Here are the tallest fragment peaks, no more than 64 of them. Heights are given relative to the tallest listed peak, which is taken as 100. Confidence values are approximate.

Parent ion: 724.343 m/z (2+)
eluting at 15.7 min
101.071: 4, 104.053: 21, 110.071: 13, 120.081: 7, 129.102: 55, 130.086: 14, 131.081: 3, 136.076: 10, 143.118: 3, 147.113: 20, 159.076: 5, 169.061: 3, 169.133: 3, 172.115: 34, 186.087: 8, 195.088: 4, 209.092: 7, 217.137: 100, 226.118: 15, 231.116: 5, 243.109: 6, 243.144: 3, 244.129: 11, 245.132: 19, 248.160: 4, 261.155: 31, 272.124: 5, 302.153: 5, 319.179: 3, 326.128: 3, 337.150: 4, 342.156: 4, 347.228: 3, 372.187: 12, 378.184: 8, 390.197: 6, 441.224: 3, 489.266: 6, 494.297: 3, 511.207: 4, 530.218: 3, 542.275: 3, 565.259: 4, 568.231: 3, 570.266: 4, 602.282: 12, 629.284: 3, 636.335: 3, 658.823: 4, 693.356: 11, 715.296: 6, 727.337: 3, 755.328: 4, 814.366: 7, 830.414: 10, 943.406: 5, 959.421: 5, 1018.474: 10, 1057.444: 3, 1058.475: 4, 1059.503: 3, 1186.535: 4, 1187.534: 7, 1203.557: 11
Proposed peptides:
- MIGQGMHGFVENK	0.99
Backbone bonds with an ion: 11 of 12 | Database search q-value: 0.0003 | Measured neutral mass: 1446.671 Da | Residues whose order the peaks leave open: G5-M6
Assigned peaks: {"101.071": "imm(Q)", "104.053": "imm(M)", "110.071": "imm(H)", "120.081": "imm(F)", "129.102": "y1-18", "130.086": "y1-17", "147.113": "y1", "186.087": "int. GQ", "195.088": "int. HG", "217.137": "a2", "243.109": "int. GQG", "243.144": "y2-18", "244.129": "y2-17", "245.132": "b2", "261.155": "y2", "302.153": "b3", "326.128": "int. GMH", "342.156": "int. HGF", "372.187": "y3-18", "390.197": "y3", "441.224": "int. HGFV", "489.266": "y4", "565.259": "y10-17^2+", "602.282": "y11^2+", "636.335": "y5", "658.823": "y12^2+", "693.356": "y6", "727.337": "a7", "755.328": "b7", "830.414": "y7", "959.421": "b9", "1018.474": "y9", "1186.535": "y11-17", "1187.534": "b11", "1203.557": "y11"}

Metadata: The proteins had been digested by trypsin. Acquisition: HCD on Q Exactive.